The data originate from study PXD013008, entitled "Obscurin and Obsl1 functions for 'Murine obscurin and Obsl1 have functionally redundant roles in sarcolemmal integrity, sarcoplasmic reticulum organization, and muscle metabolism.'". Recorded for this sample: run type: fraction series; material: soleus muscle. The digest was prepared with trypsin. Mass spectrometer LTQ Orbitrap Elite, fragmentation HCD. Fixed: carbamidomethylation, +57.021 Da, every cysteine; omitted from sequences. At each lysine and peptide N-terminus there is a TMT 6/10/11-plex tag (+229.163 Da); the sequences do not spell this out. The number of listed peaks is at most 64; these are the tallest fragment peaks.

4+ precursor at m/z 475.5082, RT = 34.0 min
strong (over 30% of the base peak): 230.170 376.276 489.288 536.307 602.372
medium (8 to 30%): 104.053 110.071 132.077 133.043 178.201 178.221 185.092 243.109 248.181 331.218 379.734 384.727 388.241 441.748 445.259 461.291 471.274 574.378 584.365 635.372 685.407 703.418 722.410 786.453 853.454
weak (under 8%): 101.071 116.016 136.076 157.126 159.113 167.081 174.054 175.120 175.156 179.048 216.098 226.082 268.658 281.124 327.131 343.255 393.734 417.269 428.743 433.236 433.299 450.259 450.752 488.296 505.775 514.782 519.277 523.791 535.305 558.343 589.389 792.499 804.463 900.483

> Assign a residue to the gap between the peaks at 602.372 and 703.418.
Delta = 101.046; match: threonine (T) (residue mass 101.048).

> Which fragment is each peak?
[(536.307, "y2"), (376.276, "y1"), (489.288, "b3"), (230.170, "intact tag"), (602.372, "b4"), (461.291, "a3"), (635.372, "y3"), (722.410, "y4"), (471.274, "b3-H2O"), (388.241, "b2"), (703.418, "b5"), (243.109, "internal NQ"), (133.043, "imm. C(cam)"), (685.407, "b5-H2O"), (331.218, "b1"), (574.378, "a4"), (104.053, "imm. M"), (584.365, "b4-H2O"), (853.454, "y5"), (786.453, "b6-H2O"), (216.098, "internal TN"), (101.071, "imm. Q"), (268.658, "y2 2+"), (804.463, "b6"), (519.277, "y2-NH3"), (900.483, "b7-H2O")]

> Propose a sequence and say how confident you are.
TGTLTTNQMSVCK
Match confidence: 99%
Could also be: none

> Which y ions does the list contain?
y1, y2, y3, y4 and y5.

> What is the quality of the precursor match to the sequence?
Theoretical m/z = 475.5075, thus error = +1.6 ppm.

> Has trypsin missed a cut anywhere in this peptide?
No site was missed.